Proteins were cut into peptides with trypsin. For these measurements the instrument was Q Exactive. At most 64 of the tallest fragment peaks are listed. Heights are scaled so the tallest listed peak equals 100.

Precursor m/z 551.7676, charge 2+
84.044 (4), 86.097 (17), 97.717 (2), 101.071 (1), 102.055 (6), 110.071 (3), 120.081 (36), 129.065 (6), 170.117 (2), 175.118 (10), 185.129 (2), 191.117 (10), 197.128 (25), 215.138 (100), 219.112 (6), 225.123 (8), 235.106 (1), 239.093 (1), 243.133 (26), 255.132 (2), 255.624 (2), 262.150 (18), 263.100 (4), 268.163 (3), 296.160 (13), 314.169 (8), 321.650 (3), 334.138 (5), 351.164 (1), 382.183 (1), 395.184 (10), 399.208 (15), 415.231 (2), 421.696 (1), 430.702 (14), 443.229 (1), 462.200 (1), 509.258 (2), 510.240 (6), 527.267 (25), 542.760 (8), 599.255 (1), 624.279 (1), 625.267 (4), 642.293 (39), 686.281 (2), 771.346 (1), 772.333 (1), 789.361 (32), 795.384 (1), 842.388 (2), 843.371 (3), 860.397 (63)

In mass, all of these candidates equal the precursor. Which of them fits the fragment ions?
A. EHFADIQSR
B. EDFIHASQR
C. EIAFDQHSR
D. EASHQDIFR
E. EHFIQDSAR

C = EIAFDQHSR. Counting the matched b and y ions gives 2 for A, 3 for B, 12 for C, 1 for D and 2 for E.

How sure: near certain
Peak labels: imm E-H2O 84.04; imm L/I 86.10; imm Q 101.07; a1 102.06; imm H 110.07; imm F 120.08; y1 175.12; IA internal 185.13; AF-CO internal 191.12; a2 215.14; AF internal 219.11; b2-H2O 225.12; FD-CO internal 235.11; b2 243.13; y4-H2O++ 255.13; y4-NH3++ 255.62; y2 262.15; FD internal 263.10; b3-H2O 296.16; b3 314.17; y5++ 321.65; AFD internal 334.14; y3-NH3 382.18; y6++ 395.18; y3 399.21; y7-H2O++ 421.70; y7++ 430.70; b4-H2O 443.23; AFDQ internal 462.20; y4-H2O 509.26; y4-NH3 510.24; y4 527.27; precursor-H2O++ 542.76; y5-H2O 624.28; y5-NH3 625.27; y5 642.29; y6-H2O 771.35; y6-NH3 772.33; y6 789.36; y7-H2O 842.39; y7-NH3 843.37; y7 860.40